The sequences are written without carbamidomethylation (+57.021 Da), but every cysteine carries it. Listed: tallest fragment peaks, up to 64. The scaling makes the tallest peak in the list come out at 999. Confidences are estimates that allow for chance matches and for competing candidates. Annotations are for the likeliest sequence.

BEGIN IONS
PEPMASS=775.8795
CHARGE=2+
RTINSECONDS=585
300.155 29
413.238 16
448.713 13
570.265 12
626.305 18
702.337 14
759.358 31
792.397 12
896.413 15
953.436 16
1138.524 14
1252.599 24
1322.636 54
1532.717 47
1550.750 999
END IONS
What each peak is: 702.337 = y6, 759.358 = y7, 896.413 = y8, 448.713 = y8++, 953.436 = y9, 1138.524 = y11, 626.305 = y12++, 1322.636 = y13, 300.155 = b3, 413.238 = b4, 792.397 = b8, 1550.750 = prec
Interpretation: LDALANGHGTEEAPR
ID confidence: 99%
Calculated mass: 1549.7485 Da | Precursor mass error: -2.6 ppm | Explained intensity: 94% | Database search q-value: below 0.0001 | Order not shown by the fragments: L1-D2, A5-N6, T10-R15

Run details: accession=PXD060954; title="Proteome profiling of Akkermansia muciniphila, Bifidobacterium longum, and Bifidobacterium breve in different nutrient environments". The sample originates from Akkermansia muciniphila ATCC BAA-835. Recorded for this sample: strain: ATCC BAA-835; treatment: monoculture; medium: BHI base medium; material: cell pellet; time: 24 h. Protein cleavage by trypsin. Acquisition was done on timsTOF Pro.